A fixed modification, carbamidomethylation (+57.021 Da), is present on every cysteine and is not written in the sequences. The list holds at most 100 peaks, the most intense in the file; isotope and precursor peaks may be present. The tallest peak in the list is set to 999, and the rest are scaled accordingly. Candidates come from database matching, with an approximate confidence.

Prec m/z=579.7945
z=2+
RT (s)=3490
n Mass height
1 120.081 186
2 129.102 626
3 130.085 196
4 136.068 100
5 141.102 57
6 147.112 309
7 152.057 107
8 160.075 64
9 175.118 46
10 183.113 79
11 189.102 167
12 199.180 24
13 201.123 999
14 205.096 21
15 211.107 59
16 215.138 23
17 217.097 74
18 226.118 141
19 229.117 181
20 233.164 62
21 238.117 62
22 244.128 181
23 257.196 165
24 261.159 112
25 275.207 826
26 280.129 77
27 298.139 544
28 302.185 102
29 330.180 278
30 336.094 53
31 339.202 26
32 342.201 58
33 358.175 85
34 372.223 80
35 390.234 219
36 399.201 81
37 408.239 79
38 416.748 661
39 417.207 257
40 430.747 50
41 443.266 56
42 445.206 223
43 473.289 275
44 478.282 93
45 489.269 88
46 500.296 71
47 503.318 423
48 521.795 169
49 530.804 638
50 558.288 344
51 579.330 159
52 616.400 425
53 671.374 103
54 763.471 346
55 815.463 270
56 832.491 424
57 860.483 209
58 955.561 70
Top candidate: DLS[Phospho]FLLDKK (near certain)
Modified residues: phosphorylation on S3 | Molecular formula: C50H84N11O18P | Theoretical neutral mass: 1157.5733 Da | Mass error: +1.0 ppm | Share of listed intensity explained: 74% | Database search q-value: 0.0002 | Taxon: Homo sapiens
What each peak is: 147.11: y1+ | 275.21: y2+ | 390.23: y3+ | 503.32: y4+ | 616.40: y5+ | 763.47: y6+ | 229.12: b2+ | 129.10: y1-H2O+ | 130.09: y1-NH3+ | 257.20: y2-H2O+ | 372.22: y3-H2O+ | 832.49: y7-H3PO4+ | 416.75: y7-H3PO4++ | 473.29: y8-H3PO4++ | 211.11: b2-H2O+ | 298.14: b3-H3PO4+ | 445.21: b4-H3PO4+ | 558.29: b5-H3PO4+ | 671.37: b6-H3PO4+ | 201.12: a2+ | 530.80: precursor-H3PO4++ | 233.16: int. FL-CO | 244.13: int. DK | 261.16: int. FL | 342.20: int. LLD | 489.27: int. FLLD | 120.08: Imm-F

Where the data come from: The sample derives from Homo sapiens. Sample details: material: cancer cell line. Proteins were digested with trypsin. Spectrometer: Q Exactive Plus.